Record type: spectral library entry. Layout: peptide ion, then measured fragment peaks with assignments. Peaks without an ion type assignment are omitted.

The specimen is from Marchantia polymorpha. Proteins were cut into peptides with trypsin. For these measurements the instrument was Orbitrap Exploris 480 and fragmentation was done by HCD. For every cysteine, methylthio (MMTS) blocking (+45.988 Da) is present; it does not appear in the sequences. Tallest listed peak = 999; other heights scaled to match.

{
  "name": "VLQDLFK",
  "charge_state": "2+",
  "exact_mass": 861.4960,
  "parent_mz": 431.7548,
  "moz": [120.081, 129.102, 130.086, 147.113, 185.165, 213.159, 242.150, 244.093, 294.181, 357.177, 376.187, 407.265, 522.290, 632.339, 633.325, 650.351, 763.433],
  "rel": [394, 306, 162, 457, 999, 184, 125, 196, 343, 596, 70, 309, 278, 260, 427, 540, 474],
  "label": ["imm. F", "y1-H2O", "y1-NH3", "y1", "a2", "b2", "internal LQ", "internal QD", "y2", "internal LQD", "internal DLF", "y3", "y4", "y5-H2O", "y5-NH3", "y5", "y6"]
}
Assignment confidence: 99%

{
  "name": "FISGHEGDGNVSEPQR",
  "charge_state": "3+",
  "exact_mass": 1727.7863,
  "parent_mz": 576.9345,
  "moz": [120.081, 175.119, 189.087, 200.618, 217.082, 226.119, 233.164, 261.159, 264.109, 282.119, 303.178, 383.202, 400.229, 411.162, 529.271, 616.304, 662.796, 671.314, 715.372, 726.306, 734.823, 782.853, 829.417, 843.360, 886.434, 900.382, 1014.425, 1041.459, 1058.480, 1187.530],
  "rel": [751, 170, 48, 74, 46, 58, 602, 75, 42, 163, 42, 172, 732, 106, 185, 999, 81, 87, 120, 74, 81, 40, 38, 42, 104, 91, 429, 48, 118, 124],
  "label": ["imm. F", "y1", "internal SE-CO", "y3++", "internal SE", "internal PQ", "a2", "b2", "internal SGH-H2O", "internal SGH", "y2", "y3-NH3", "y3", "internal SGHE", "y4", "y5", "y12++", "b6", "y6", "y14-NH3++", "y14++", "y15-NH3++", "y7", "b8", "y8", "b9", "b10", "y10-NH3", "y10", "y11"]
}
Assignment confidence: 99%

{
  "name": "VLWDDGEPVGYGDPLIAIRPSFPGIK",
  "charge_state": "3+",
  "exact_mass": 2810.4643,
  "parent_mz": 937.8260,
  "moz": [147.112, 159.091, 169.133, 185.164, 197.128, 213.159, 254.149, 302.097, 302.113, 393.139, 414.270, 415.197, 417.212, 589.260, 704.936, 745.422, 790.960, 815.355, 872.492, 901.002, 950.536, 999.062, 1014.607, 1085.644, 1092.096, 1198.735, 1408.864, 1523.890, 1580.912, 1800.998],
  "rel": [97, 817, 275, 307, 159, 183, 152, 74, 83, 65, 272, 60, 65, 516, 571, 104, 137, 65, 80, 448, 95, 999, 105, 397, 78, 124, 839, 68, 192, 139],
  "label": ["y1", "imm. W", "internal PV-CO", "a2", "internal PV", "b2", "internal PVG", "internal DGE", "internal WD", "internal GYGD", "y4", "internal LWD", "internal PVGY", "internal PVGYGD", "y13++", "y7", "y15++", "b7", "y16++", "y17++", "y18++", "y19++", "y9", "y10", "y21++", "y11", "y13", "y14", "y15", "y17"]
}
Assignment confidence: 99%

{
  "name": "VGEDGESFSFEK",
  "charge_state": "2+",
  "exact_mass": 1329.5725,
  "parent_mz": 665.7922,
  "moz": [120.080, 129.102, 130.086, 147.113, 157.097, 159.076, 187.071, 235.107, 258.144, 276.155, 286.139, 302.098, 423.222, 510.255, 657.324, 744.354, 873.395, 930.419, 1045.445, 1174.489, 1213.497, 1231.508],
  "rel": [215, 559, 142, 360, 664, 257, 458, 131, 246, 193, 170, 334, 268, 561, 269, 804, 192, 650, 750, 216, 193, 999],
  "label": ["imm. F", "a2", "y1-NH3", "y1", "b2", "internal GE-CO", "internal GE", "internal SF", "a3", "y2", "b3", "internal GED", "y3", "y4", "y5", "y6", "y7", "y8", "y9", "y10", "y11-H2O", "y11"]
}
Assignment confidence: 99%

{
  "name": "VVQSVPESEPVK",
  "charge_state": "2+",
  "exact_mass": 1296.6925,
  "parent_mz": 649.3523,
  "moz": [129.102, 130.086, 147.113, 169.133, 171.149, 197.128, 198.087, 199.144, 216.098, 227.102, 228.134, 297.155, 314.134, 315.165, 327.202, 343.233, 393.205, 396.224, 414.234, 443.177, 495.291, 541.278, 559.307, 639.296, 688.351, 767.392, 785.402, 884.471, 971.502, 1081.553, 1082.537, 1099.560],
  "rel": [50, 30, 89, 32, 356, 33, 142, 173, 94, 52, 59, 172, 44, 65, 114, 337, 150, 204, 74, 99, 34, 93, 119, 42, 42, 36, 999, 92, 238, 37, 96, 83],
  "label": ["y1-H2O", "y1-NH3", "y1", "internal VP-CO", "a2", "internal VP", "internal QS-H2O", "b2", "internal QS", "internal PE", "internal VQ", "internal VQS-H2O", "internal PES", "internal VQS", "b3", "y3", "y7++", "b4-H2O", "b4", "internal PESE", "b5-H2O", "y10-H2O++", "y5", "internal PESEPV", "y6", "y7-H2O", "y7", "y8", "y9", "y10-H2O", "y10-NH3", "y10"]
}
Assignment confidence: 99%